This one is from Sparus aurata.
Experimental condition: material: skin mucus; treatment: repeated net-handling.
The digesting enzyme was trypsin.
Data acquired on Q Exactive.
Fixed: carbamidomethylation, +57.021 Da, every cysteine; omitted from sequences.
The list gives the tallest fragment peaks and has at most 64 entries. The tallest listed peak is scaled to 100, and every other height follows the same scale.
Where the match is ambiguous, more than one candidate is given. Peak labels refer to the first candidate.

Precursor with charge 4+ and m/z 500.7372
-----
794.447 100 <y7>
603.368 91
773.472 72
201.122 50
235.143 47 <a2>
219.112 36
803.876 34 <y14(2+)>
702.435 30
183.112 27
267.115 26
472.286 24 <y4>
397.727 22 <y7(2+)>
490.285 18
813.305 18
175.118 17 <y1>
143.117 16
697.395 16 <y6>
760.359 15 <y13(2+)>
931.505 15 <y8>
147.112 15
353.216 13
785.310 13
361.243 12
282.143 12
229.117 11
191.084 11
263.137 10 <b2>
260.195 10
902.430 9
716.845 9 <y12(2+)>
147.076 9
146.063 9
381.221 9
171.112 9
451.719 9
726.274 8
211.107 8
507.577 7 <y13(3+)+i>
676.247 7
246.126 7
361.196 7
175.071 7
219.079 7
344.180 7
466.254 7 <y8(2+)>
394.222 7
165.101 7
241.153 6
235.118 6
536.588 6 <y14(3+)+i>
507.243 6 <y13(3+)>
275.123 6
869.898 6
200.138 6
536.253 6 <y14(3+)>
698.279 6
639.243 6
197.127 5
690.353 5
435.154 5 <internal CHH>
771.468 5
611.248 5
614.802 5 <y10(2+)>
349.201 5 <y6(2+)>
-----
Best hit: VYMSSGFCHHPPQPTVR
ID confidence: almost certain
Mods: only the fixed ones
Chemical formula: C88H130N26O24S2
Theoretical neutral mass: 1998.9193 Da
Share of listed intensity explained: 35%
Protein: Bryoporin-like (LOC115574957, A0A671XS76)
Organism: Sparus aurata
Neutral mass: 1998.920 Da